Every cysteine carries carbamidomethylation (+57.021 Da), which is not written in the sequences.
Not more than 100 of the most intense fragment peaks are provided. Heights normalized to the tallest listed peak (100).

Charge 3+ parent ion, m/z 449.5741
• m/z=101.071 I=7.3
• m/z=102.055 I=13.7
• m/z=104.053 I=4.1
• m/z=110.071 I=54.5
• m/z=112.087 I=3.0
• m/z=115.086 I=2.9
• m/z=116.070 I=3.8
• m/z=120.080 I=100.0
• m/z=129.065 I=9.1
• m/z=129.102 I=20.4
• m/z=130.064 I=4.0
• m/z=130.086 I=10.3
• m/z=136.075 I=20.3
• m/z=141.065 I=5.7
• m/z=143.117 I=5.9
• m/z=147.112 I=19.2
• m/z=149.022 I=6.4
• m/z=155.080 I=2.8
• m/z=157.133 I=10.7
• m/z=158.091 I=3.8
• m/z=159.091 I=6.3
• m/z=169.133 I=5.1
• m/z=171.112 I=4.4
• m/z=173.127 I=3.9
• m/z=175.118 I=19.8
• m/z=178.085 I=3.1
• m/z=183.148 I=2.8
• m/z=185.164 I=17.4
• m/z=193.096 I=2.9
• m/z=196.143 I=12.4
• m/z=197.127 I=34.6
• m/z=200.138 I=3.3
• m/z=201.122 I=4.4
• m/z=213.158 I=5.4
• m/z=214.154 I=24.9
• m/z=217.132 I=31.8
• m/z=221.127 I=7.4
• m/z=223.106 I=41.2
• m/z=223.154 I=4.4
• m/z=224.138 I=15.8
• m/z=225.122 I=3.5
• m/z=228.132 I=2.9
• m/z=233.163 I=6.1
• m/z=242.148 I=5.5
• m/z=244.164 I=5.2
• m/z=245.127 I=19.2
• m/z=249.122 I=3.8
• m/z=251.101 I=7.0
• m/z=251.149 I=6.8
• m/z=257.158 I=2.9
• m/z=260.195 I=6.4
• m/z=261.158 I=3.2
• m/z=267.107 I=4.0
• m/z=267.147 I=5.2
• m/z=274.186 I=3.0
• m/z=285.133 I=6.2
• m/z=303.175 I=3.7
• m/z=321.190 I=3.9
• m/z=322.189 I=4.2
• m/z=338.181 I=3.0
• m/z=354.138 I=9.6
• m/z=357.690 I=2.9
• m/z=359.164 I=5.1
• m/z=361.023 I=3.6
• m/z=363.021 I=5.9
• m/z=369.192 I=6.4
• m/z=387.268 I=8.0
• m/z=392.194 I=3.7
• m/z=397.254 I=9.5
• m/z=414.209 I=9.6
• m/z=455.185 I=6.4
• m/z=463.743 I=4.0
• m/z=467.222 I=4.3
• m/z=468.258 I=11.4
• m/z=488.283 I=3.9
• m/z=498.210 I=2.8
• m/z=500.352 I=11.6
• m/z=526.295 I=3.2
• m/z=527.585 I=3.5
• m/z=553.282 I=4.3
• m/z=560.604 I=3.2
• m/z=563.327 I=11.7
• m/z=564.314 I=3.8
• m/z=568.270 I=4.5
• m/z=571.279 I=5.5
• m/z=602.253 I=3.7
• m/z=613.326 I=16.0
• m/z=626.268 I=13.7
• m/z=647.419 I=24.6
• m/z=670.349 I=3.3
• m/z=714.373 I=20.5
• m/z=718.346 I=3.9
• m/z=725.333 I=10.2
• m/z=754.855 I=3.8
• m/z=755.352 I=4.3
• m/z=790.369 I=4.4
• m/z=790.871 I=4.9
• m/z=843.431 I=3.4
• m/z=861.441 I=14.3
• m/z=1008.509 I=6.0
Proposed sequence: QLPFFTSEHIK - confident, 99%
Calculated mass: 1345.7030 Da
Matched intensity: 43%
Cleavages seen: 9 of 10
Protein's organism: Sparus aurata
Measured neutral mass: 1345.700 Da
Order not shown by the fragments: Q1-L2
Peak annotations:
147.112,y_1
260.195,y_2
397.254,y_3
526.295,y_4
613.326,y_5
714.373,y_6
357.690,y_6(2+)
861.441,y_7
1008.509,y_8
553.282,y_9(2+)
369.192,y_9(3+)
242.148,b_2
129.102,y_1-H2O
130.086,y_1-NH3
843.431,y_7-H2O
224.138,b_2-H2O
225.122,b_2-NH3
321.190,b_3-H2O
468.258,b_4-H2O
101.071,a_1
214.154,a_2
354.138,SEH internal
392.194,PFF internal
455.185,TSEH internal
467.222,SEHI internal
102.055,imm. E
110.071,imm. H
120.080,imm. F

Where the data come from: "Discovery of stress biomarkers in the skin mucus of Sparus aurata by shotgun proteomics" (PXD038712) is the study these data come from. The analysed material came from Sparus aurata. Recorded for this sample: material: skin mucus; treatment: hypoxia. Protein digestion was performed with trypsin. MS used: Q Exactive.